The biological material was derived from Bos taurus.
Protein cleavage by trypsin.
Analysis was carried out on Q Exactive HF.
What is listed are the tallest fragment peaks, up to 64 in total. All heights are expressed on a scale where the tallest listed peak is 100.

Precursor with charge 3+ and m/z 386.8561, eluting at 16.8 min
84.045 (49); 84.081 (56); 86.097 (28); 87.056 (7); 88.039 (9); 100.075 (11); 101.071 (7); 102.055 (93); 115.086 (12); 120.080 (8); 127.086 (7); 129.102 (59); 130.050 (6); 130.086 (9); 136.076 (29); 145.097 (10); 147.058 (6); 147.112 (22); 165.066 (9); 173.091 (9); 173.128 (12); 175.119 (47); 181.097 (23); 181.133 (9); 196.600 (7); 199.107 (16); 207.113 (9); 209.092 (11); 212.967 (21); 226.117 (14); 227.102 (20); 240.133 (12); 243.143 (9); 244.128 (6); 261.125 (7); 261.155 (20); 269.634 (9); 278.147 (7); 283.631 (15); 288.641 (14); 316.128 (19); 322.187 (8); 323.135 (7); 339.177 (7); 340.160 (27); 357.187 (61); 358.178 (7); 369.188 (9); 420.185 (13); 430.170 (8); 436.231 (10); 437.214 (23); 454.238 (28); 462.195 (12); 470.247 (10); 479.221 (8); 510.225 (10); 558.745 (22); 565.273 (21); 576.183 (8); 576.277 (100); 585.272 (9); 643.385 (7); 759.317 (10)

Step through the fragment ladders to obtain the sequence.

The precursor m/z of 386.8561 at charge 3+ translates to a neutral mass of 1157.546 Da.

y ladder as read from the C-terminus, with water plus a proton (19.018) as the base:
y1 147.112: +128.094 = K
y2 261.155: +114.043 = N
y? 479.221: +218.066 = maybe A + M(+15.99), or M + S; order not shown
y? 576.277: +97.056 = P
Between the last y ion and the whole peptide (MH+): 582.28 = an unresolved gap

b series, read from the N-terminus, beginning at a proton (1.007):
b2 243.143: +242.136 = maybe E + L/I, or K + N; order not shown
b3 357.187: +114.044 = N
b4 454.238: +97.051 = P

Across the two ladders, b 454.238 to the complement of y 576.277: 129.05 = E

Partial sequence: [242.136]NPEP[218.066]NK.

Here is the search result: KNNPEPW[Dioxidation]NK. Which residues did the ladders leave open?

KN accounts for the 242.136 gap (calc. 242.138).
W[Dioxidation] accounts for the 218.066 gap (calc. 218.069).
Whole peptide: calculated 1157.547 Da, measured 1157.546.

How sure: high
Matched peaks: [(84.045, "imm. E-18"), (84.081, "imm. K-17"), (87.056, "imm. N"), (102.055, "imm. E"), (129.102, "y1-18"), (130.086, "y1-17"), (147.112, "y1"), (226.117, "b2-17"), (243.143, "b2"), (244.128, "y2-17"), (261.155, "y2"), (283.631, "b5-17^2+"), (288.641, "y4^2+"), (339.177, "b3-18"), (340.160, "b3-17"), (357.187, "b3"), (430.170, "int(PW[Dioxidation]N)"), (436.231, "b4-18"), (437.214, "b4-17"), (454.238, "b4"), (462.195, "y3-17"), (479.221, "y3"), (565.273, "b5-18"), (576.277, "y4")]